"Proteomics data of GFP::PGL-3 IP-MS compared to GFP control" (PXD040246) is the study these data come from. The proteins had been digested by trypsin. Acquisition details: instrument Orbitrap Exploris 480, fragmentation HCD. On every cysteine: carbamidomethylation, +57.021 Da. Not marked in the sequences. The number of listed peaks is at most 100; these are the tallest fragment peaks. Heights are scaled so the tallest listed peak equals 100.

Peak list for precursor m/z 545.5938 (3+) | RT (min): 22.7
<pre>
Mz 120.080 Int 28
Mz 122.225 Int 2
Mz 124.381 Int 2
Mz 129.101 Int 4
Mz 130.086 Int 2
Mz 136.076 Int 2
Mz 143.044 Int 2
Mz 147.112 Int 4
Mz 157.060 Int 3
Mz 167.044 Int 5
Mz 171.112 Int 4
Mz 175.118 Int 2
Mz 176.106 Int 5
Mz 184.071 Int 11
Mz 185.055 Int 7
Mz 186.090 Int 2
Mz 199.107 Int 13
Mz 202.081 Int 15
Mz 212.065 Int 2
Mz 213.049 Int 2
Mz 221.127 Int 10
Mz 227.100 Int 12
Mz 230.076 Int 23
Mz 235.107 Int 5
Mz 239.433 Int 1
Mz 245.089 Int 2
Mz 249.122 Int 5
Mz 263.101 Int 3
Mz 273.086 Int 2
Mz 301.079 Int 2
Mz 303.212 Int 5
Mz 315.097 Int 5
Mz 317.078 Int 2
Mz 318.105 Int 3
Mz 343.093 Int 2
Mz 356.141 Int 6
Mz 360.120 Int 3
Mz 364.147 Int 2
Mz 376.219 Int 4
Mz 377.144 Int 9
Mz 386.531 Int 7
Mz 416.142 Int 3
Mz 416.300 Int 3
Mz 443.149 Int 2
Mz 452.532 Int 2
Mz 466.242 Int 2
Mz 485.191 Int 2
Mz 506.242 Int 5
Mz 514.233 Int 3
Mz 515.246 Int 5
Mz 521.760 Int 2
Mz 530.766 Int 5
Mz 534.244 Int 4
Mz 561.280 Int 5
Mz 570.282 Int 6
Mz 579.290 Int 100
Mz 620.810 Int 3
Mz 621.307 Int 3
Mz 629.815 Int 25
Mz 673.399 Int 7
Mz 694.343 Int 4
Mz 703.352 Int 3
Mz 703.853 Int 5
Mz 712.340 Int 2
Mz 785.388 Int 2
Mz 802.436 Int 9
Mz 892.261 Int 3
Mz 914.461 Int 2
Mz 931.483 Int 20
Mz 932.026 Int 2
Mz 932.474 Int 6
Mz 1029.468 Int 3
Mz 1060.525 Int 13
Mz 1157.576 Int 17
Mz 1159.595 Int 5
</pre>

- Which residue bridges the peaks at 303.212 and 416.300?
  Delta = 113.088; match: leucine or isoleucine (L/I) (residue mass 113.084).

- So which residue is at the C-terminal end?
  Residue: lysine (K).

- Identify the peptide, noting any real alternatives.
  {"NDFTPEEEEQIRK": "secure, 99%"}

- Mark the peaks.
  [(120.08, "immonium F"), (129.10, "y1-18"), (130.09, "y1-17"), (147.11, "y1"), (171.11, "internal TP-28"), (199.11, "internal TP"), (202.08, "a2"), (212.07, "b2-18"), (213.05, "b2-17"), (221.13, "internal FT-28"), (227.10, "internal PE"), (230.08, "b2"), (235.11, "internal DF-28"), (249.12, "internal FT"), (263.10, "internal DF"), (303.21, "y2"), (356.14, "internal PEE"), (360.12, "b3-17"), (364.15, "internal DFT"), (377.14, "b3"), (416.30, "y3"), (466.24, "y7(2+)"), (521.76, "y8-18(2+)"), (530.77, "y8(2+)"), (570.28, "y9-18(2+)"), (579.29, "y9(2+)"), (620.81, "y10-18(2+)"), (621.31, "y10-17(2+)"), (629.82, "y10(2+)"), (673.40, "y5"), (694.34, "y11-18(2+)"), (703.35, "y11(2+)"), (703.85, "y11(2+) M+1"), (802.44, "y6"), (914.46, "y7-17"), (931.48, "y7"), (1060.53, "y8"), (1157.58, "y9")]

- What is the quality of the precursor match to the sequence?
  The m/z calculates to 545.5934, so the error is +0.7 ppm.